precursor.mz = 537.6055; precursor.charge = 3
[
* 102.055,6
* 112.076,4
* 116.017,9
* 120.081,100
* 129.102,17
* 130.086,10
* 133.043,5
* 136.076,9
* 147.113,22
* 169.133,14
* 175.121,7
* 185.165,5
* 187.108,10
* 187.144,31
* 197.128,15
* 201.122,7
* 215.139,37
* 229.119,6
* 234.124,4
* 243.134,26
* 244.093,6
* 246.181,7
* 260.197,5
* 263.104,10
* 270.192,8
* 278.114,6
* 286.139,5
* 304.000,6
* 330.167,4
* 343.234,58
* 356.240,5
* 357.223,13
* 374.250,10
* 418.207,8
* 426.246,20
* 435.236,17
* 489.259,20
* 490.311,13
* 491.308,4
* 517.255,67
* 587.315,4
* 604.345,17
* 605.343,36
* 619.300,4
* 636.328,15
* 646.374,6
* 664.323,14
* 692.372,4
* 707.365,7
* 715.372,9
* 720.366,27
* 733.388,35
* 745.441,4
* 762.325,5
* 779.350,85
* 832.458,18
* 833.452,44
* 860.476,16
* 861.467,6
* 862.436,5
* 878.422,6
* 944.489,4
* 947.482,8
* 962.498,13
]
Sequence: RISC(cam)FDVENFPVK
Probability correct: 0.99
Mods: carbamidomethylation on C4; Formula: C72H111N19O21S; Error: +1.5 ppm; Cleavages seen: 10 of 12; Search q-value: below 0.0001; Species: Helicobacter cinaedi; Precursor neutral mass: 1609.795 Da; Residues the ladder does not order: R1-I2, N9-F10
Marked peaks:
[
* 102.055,6 = immonium E
* 112.076,4 = unassigned
* 116.017,9 = unassigned
* 120.081,100 = immonium F
* 129.102,17 = y1-H2O
* 130.086,10 = y1-NH3
* 133.043,5 = immonium C(cam)
* 136.076,9 = unassigned
* 147.113,22 = y1
* 169.133,14 = internal-PV-CO
* 175.121,7 = unassigned
* 185.165,5 = unassigned
* 187.108,10 = unassigned
* 187.144,31 = unassigned
* 197.128,15 = internal-PV
* 201.122,7 = internal-IS
* 215.139,37 = unassigned
* 229.119,6 = internal-VE
* 234.124,4 = unassigned
* 243.134,26 = unassigned
* 244.093,6 = internal-EN
* 246.181,7 = y2
* 260.197,5 = unassigned
* 263.104,10 = internal-FD
* 270.192,8 = b2
* 278.114,6 = unassigned
* 286.139,5 = unassigned
* 304.000,6 = unassigned
* 330.167,4 = unassigned
* 343.234,58 = y3
* 356.240,5 = unassigned
* 357.223,13 = b3
* 374.250,10 = unassigned
* 418.207,8 = unassigned
* 426.246,20 = unassigned
* 435.236,17 = unassigned
* 489.259,20 = a4
* 490.311,13 = unassigned
* 491.308,4 = unassigned
* 517.255,67 = b4
* 587.315,4 = y5-NH3
* 604.345,17 = y5
* 605.343,36 = unassigned
* 619.300,4 = unassigned
* 636.328,15 = a5
* 646.374,6 = unassigned
* 664.323,14 = b5
* 692.372,4 = unassigned
* 707.365,7 = unassigned
* 715.372,9 = y6-H2O
* 720.366,27 = unassigned
* 733.388,35 = y6
* 745.441,4 = unassigned
* 762.325,5 = b6-NH3
* 779.350,85 = b6
* 832.458,18 = y7
* 833.452,44 = unassigned
* 860.476,16 = unassigned
* 861.467,6 = unassigned
* 862.436,5 = unassigned
* 878.422,6 = b7
* 944.489,4 = unassigned
* 947.482,8 = y8
* 962.498,13 = unassigned
]
Likely interfering peptide: IEIDGIPYR (2+, m/z 538.29): 175.121 -> y1, 243.134 -> b2, 435.236 -> y3, 605.343 -> y5, 720.366 -> y6, 833.452 -> y7, 962.498 -> y8

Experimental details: Material from Helicobacter cinaedi CCUG 18818 = ATCC BAA-847 was analysed. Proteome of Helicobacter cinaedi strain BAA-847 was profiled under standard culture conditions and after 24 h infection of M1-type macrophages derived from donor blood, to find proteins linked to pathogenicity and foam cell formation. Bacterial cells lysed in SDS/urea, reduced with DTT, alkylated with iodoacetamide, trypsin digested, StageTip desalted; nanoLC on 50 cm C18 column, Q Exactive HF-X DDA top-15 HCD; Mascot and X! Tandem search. The sample: strain: ATCC BAA-847. The protease used was trypsin.